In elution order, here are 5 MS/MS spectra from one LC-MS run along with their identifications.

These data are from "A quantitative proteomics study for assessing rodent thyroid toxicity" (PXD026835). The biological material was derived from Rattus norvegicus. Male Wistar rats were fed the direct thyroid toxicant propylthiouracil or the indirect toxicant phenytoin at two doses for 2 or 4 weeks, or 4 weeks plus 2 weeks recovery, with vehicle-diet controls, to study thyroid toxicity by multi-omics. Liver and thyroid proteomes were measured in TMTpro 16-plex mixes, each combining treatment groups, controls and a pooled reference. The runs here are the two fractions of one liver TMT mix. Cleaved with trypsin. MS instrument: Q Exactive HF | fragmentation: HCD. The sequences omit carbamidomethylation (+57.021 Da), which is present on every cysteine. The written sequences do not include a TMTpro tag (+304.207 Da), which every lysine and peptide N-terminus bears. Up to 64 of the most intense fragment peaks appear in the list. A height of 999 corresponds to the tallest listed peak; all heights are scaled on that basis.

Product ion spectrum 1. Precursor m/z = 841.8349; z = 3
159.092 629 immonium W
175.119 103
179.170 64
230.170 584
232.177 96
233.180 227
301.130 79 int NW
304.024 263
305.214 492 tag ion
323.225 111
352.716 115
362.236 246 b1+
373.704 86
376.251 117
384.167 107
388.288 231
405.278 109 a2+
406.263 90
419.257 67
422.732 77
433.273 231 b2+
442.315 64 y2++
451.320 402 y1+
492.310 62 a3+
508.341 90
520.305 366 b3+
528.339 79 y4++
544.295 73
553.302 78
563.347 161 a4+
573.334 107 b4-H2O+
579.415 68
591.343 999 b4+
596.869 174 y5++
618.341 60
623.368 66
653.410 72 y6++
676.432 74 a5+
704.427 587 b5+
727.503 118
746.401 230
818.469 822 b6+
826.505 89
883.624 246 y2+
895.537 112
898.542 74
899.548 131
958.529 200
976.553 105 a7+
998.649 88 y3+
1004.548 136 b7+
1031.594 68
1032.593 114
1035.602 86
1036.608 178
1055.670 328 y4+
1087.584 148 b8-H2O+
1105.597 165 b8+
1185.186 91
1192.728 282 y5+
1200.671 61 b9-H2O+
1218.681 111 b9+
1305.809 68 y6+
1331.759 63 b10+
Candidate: GASAINWTLIHGDKK, probability 99%
Chemical formula: C96[13C]21H190N24[15N]6O30; Precursor error: +1.5 ppm; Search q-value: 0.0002

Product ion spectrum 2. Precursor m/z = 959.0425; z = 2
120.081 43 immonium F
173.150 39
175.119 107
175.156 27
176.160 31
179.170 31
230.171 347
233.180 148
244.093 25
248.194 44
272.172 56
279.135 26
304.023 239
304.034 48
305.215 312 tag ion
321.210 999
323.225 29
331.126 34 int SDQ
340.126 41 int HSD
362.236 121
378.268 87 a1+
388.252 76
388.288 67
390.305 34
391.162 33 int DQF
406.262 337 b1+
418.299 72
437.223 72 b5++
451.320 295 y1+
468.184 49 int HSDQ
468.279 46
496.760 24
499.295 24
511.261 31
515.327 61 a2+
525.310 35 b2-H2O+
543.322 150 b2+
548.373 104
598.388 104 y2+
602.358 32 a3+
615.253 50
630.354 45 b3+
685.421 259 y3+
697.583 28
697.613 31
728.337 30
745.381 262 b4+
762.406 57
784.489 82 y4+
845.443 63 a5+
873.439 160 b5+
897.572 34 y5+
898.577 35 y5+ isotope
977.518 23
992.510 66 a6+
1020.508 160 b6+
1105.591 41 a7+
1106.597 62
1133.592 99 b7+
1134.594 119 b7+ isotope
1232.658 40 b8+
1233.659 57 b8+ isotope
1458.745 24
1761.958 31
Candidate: THSDQFLVSFK, probability 99%
Chemical formula: C76[13C]14H139N17[15N]4O24; Precursor error: +2.7 ppm; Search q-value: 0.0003

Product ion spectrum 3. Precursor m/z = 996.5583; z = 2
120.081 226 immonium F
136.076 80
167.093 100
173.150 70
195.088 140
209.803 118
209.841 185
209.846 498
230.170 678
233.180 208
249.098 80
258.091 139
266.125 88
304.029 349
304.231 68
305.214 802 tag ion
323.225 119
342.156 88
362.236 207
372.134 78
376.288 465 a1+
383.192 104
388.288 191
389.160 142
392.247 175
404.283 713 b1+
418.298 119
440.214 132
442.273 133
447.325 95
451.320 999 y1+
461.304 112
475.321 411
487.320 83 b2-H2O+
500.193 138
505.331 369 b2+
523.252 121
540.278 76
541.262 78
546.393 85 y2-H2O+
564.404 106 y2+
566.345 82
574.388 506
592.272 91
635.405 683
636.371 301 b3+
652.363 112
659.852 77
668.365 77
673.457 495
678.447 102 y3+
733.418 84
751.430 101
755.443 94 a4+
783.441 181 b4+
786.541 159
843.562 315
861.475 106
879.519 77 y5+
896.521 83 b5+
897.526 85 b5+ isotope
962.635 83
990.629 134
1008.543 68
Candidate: VTMFLTDSNNIK as its M+1 isotope, probability 85%
Chemical formula: C76[13C]14H149N17[15N]4O26S

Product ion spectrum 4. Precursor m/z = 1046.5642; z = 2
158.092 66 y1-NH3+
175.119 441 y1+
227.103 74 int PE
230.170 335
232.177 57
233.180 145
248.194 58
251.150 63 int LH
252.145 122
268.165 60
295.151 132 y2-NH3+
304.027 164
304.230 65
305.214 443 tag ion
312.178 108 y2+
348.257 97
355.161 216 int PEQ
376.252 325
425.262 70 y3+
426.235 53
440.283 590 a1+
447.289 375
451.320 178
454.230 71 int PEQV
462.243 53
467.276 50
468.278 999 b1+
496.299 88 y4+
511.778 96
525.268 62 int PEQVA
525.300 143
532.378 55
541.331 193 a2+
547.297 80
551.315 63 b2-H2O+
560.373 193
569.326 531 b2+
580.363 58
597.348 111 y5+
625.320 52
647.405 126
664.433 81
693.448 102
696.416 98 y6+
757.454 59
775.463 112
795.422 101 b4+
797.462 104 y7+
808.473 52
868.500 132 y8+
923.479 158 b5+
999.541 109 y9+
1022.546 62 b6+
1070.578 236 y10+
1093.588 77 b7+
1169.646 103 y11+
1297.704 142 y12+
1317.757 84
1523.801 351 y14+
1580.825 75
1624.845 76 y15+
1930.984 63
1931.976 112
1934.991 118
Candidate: YTPEQVAMATVTALHR, probability 99%
Chemical formula: C86[13C]7H151N23[15N]2O27S; Precursor error: +1.5 ppm; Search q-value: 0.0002

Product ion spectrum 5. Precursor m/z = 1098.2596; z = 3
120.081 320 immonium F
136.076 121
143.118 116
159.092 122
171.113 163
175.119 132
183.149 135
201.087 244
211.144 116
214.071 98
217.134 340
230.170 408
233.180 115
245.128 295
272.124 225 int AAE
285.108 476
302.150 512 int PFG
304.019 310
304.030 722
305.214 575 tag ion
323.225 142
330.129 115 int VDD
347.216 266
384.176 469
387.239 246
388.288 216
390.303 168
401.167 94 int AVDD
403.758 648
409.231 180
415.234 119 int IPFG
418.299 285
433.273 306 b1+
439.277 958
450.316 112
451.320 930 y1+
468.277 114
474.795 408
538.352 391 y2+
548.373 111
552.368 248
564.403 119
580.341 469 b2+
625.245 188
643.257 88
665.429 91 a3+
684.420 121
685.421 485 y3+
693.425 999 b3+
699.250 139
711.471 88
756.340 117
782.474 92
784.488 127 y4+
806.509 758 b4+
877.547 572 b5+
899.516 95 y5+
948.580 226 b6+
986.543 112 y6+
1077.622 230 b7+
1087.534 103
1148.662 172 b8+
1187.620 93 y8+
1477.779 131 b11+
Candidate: QFLLAAEAVDDIPFGITSNSDVFSK, probability 99%
Chemical formula: C138[13C]14H236N30[15N]4O46; Precursor error: +1.4 ppm; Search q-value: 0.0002